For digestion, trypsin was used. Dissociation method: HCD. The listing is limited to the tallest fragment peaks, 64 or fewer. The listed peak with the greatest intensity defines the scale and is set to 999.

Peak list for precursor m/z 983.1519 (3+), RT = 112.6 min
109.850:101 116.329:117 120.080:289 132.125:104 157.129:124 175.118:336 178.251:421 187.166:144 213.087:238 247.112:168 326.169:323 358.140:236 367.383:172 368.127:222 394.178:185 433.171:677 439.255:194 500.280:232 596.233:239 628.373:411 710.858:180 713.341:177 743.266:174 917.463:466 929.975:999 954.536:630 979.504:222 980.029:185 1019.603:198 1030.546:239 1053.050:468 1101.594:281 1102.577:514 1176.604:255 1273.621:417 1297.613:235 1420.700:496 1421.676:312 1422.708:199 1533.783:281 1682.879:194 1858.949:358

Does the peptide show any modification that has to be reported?
Yes, namely oxidation on M7.

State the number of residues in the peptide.
The peptide is 27 residues long.

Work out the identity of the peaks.
175.118 (y(1)) | 500.280 (y(4)) | 628.373 (y(5)) | 917.463 (y(8)) | 1030.546 (y(9)) | 1101.594 (y(10)) | 1273.621 (y(12)) | 1420.700 (y(13)) | 710.858 (y(13) 2+) | 1533.783 (y(14)) | 1858.949 (y(17)) | 929.975 (y(17) 2+) | 979.504 (y(18) 2+) | 1053.050 (y(19) 2+) | 1102.577 (y(20) 2+) | 213.087 (int PD) | 247.112 (int M(ox)V) | 326.169 (int PDI) | 368.127 (int GYM(ox)) | 394.178 (int M(ox)VF) | 439.255 (int PDIL) | 120.080 (imm F)

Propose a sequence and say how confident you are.
FASAGYM(ox)VFVPDILFGDAISSDKPIDR (99%)

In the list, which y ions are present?
y1, y4, y5, y8, y9, y10, y12, y13, y14, y17, y18, y19 and y20.

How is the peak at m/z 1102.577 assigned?
m/z 1102.577 is identified as y(20) 2+, representing the last 20 residues (VFVPDILFGDAISSDKPIDR), charge 2+.